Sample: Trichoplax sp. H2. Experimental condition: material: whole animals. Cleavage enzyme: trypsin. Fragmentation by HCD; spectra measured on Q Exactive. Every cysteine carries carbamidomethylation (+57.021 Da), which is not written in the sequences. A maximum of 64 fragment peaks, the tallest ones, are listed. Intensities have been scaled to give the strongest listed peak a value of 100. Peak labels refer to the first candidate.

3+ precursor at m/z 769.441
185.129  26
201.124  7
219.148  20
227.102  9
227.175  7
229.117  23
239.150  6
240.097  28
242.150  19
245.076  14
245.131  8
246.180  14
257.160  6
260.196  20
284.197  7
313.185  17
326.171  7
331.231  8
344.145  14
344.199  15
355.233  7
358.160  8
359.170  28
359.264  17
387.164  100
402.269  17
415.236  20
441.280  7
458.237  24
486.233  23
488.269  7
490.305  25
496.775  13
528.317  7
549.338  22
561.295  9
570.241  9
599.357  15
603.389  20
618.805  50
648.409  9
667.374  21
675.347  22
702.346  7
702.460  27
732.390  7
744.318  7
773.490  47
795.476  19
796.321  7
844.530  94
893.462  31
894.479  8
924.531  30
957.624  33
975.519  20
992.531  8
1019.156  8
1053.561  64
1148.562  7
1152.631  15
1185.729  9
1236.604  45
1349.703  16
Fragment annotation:
y2 +VK: 246.180
y3 +I: 359.264
y4 +M: 490.305
y5 +I: 603.389
y6 +V: 702.460
y7 +A: 773.490
y8 +A: 844.530
y9 +L: 957.624
y11 +DL: 1185.729
b2 +AL: 185.129
b3 +Q: 313.185
b4 +K: 441.280
b6 +PE: 667.374
b8 +PE: 893.462
b9 +V: 992.531
b9++: 496.775
b10++ +E: 561.295
b11 +D: 1236.604
b11++: 618.805
b12 +L: 1349.703
b12++: 675.347
b9-NH3: 975.519
internal-EV-CO: 201.124
internal-PE: 227.102
internal-LL: 227.175
internal-EV: 229.117
internal-LQ: 242.150
internal-ED: 245.076
internal-IM: 245.131
internal-QK: 257.160
internal-AVI: 284.197
internal-PEV: 326.171
internal-VED: 344.145
internal-VIM: 344.199
internal-LAAV: 355.233
internal-EVE: 358.160
internal-AVIM: 415.236
internal-PEVED: 570.241
Proposed peptide: ALQKPEPEVEDLLAAVIMIVK
Estimated confidence: 0.99
Alternatives: n/a
Chemical formula: C105H180N24O31S
Theoretical neutral mass: 2305.2967 Da
Backbone bonds with an ion: 16 of 20
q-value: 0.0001
Protein: AAA+ ATPase domain-containing protein (TRIADDRAFT_19158, B3RM51)
Location: 964-984
Observed mass: 2305.301 Da